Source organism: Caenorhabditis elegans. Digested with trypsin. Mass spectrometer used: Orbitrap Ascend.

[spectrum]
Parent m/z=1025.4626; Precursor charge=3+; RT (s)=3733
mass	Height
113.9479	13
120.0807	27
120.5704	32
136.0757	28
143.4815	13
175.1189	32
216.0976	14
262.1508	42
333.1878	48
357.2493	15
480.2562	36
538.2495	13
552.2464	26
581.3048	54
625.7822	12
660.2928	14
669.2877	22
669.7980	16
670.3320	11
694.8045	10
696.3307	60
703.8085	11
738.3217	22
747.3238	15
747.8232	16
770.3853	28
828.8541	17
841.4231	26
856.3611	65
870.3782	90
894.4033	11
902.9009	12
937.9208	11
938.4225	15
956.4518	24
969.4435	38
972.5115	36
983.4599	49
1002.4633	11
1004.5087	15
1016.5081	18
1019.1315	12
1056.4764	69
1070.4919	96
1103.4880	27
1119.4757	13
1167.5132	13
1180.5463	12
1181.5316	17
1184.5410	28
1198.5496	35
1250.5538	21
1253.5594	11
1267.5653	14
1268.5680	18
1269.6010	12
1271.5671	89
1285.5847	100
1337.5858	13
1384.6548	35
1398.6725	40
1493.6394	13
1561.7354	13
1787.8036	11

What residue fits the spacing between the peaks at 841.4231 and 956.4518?
The step is 115.0287; aspartate (D) has residue mass 115.0269 and matches it.

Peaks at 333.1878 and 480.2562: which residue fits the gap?
A gap of 147.0684 fits phenylalanine (F), residue mass 147.0684.

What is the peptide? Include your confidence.
M[Oxidation]STLHALADM[Dioxidation]FSSSYLSQSLC[Carbamidomethyl]DTFASR
Reliability: 85%

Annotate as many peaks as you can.
175.1189 -> y1 +R, 262.1508 -> y2 +S, 333.1878 -> y3 +A, 480.2562 -> y4 +F, 581.3048 -> y5 +T, 696.3307 -> y6 +D, 856.3611 -> y7 +C[Carbamidomethyl], 969.4435 -> y8 +L, 1056.4764 -> y9 +S, 1184.5410 -> y10 +Q, 1271.5671 -> y11 +S, 1384.6548 -> y12 +L, 770.3853 -> b7, 841.4231 -> b8 +A, 956.4518 -> b9 +D, 1119.4757 -> b10 +M[Dioxidation], 1167.5132 -> y10-NH3, 1253.5594 -> y11-H2O, 216.0976 -> int(SQ), 120.0807 -> imm F, 136.0757 -> imm Y

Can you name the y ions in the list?
y1, y2, y3, y4, y5, y6, y7, y8, y9, y10, y11 and y12.

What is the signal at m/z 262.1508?
The ion y2 accounts for m/z 262.1508: the last 2 residues (SR), charge 1+.

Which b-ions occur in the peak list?
b7, b8, b9 and b10.

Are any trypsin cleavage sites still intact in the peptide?
Missed sites: 0.